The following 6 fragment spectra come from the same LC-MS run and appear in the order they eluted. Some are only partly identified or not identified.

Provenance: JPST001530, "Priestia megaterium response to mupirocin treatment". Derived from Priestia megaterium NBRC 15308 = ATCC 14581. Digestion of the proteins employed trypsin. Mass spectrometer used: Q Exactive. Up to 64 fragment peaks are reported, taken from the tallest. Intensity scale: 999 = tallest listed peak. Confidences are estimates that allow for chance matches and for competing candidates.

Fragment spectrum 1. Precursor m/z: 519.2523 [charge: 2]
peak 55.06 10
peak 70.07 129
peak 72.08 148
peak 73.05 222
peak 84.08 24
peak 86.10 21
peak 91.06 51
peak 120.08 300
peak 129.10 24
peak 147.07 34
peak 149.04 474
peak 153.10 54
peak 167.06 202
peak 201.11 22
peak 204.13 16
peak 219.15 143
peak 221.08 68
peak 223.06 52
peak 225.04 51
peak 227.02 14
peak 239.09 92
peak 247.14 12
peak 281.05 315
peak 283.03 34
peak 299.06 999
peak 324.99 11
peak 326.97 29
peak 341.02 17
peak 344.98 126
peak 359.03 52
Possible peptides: not identified
Observed mass: 1036.490 Da

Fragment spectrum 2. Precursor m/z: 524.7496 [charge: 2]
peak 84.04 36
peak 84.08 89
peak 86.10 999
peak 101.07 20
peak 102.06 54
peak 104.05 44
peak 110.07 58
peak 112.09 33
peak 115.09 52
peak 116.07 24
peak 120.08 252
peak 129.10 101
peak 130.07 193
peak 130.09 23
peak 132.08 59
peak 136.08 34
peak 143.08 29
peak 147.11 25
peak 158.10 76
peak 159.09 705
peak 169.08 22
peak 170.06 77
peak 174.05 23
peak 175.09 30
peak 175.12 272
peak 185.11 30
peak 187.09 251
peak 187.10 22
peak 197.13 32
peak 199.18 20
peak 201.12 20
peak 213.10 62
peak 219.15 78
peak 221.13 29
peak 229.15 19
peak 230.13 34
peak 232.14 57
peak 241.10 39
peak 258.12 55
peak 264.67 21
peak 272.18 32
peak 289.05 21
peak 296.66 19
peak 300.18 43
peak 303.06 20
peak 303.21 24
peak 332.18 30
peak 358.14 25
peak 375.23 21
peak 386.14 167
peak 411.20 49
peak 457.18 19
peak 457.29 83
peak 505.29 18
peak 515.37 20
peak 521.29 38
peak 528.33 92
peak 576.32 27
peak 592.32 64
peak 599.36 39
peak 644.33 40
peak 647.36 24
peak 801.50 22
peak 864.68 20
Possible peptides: none found
Observed mass: 1047.485 Da

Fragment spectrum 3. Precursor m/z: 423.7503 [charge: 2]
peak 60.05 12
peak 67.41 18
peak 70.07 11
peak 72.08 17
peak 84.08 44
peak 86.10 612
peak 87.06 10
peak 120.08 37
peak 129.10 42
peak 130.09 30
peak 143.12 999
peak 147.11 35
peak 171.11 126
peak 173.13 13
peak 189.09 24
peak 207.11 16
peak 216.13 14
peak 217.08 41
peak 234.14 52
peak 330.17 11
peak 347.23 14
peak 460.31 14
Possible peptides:
  GLSELLSK [high, 90%]
Chemical formula: C37H67N9O13 | Precursor mass error: +0.3 ppm | Share of listed intensity explained: 94% | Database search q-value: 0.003 | Observed mass: 845.486 Da | Stretches of unproven order: G1-L2, S3-E4
Peak annotations:
60.05  immonium S
84.08  immonium K-NH3
86.10  immonium L/I
129.10  y1-H2O
130.09  y1-NH3
143.12  a2
147.11  y1
171.11  b2
189.09  int(SE-CO)
216.13  y2-H2O
217.08  int(SE)
234.14  y2
330.17  int(LSE)
347.23  y3
460.31  y4

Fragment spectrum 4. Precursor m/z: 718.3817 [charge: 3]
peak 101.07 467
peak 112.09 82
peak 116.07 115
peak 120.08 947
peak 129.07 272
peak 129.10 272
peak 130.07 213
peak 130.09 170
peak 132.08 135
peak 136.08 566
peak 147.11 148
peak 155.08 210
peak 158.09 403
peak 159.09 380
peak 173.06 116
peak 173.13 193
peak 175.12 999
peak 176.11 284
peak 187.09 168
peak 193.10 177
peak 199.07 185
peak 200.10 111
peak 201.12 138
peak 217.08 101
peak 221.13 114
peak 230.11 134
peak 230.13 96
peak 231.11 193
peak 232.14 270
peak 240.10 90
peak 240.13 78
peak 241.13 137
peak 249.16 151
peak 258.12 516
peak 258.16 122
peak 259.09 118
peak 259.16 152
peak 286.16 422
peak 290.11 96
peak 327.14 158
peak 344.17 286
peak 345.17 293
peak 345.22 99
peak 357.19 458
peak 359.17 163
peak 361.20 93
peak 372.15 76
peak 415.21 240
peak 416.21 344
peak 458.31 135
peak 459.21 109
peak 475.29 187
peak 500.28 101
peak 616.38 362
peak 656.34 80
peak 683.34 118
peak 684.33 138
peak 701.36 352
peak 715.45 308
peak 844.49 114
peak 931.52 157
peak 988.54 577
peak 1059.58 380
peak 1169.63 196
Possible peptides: unknown
Observed mass: 2152.123 Da

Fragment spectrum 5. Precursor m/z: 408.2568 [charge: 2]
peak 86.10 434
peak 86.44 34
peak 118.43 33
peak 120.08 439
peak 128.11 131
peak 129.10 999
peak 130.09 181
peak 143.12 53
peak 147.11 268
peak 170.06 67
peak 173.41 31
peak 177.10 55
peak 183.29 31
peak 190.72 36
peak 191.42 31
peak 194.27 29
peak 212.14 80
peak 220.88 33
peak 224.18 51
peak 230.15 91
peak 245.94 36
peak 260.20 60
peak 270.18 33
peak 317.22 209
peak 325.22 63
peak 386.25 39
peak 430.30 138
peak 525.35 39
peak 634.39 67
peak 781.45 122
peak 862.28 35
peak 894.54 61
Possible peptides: none found
Observed mass: 814.499 Da

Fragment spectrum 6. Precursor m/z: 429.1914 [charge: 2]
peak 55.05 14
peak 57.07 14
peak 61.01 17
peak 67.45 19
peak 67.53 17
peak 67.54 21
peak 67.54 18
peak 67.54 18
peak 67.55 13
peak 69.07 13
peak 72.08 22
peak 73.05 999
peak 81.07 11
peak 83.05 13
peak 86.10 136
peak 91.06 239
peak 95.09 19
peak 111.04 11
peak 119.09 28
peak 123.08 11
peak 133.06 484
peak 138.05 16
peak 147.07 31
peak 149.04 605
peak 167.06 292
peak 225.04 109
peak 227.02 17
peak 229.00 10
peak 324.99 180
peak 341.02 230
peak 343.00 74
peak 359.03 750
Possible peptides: unidentified
Observed mass: 856.368 Da